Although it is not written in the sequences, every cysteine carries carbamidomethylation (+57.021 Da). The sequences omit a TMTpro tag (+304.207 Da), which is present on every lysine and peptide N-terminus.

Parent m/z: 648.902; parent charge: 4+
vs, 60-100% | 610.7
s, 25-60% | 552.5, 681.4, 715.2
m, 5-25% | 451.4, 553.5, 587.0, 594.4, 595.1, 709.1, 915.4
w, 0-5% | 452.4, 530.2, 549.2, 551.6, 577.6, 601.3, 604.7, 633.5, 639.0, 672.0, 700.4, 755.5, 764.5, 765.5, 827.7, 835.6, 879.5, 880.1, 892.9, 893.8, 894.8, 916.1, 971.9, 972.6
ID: LSHLKPSSEGLAIVTK
Probability: 0.99
Elemental formula: C99[13C]21H205N23[15N]6O32 | Calculated mass: 2591.5832 Da | Matched intensity: 85% | Bond coverage: 8 of 15 | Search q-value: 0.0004 | Taxon: Homo sapiens | Neutral mass: 2591.579 Da
Fragment ions: {"451.4": "y1", "452.4": "y1 iso1", "530.2": "b9+++", "549.2": "b10+++", "552.5": "y2", "553.5": "y2 iso1", "587.0": "b11+++", "594.4": "b5++", "610.7": "b12+++", "681.4": "b14+++", "715.2": "b15+++", "764.5": "y4", "765.5": "y4 iso1", "915.4": "b12++", "971.9": "b13++"}

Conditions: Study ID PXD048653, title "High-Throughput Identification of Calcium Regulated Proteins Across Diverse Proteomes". Organism(s): Homo sapiens. The sample: strain: HEK293T; material: cell lysate, soluble fraction after heating; treatment: thermal gradient 42-62 °C (PISA); fraction: 3. The digestion used trypsin. Run on Orbitrap Eclipse, fragmented with CID. Expect fragment mass errors of up to 0.5 m/z.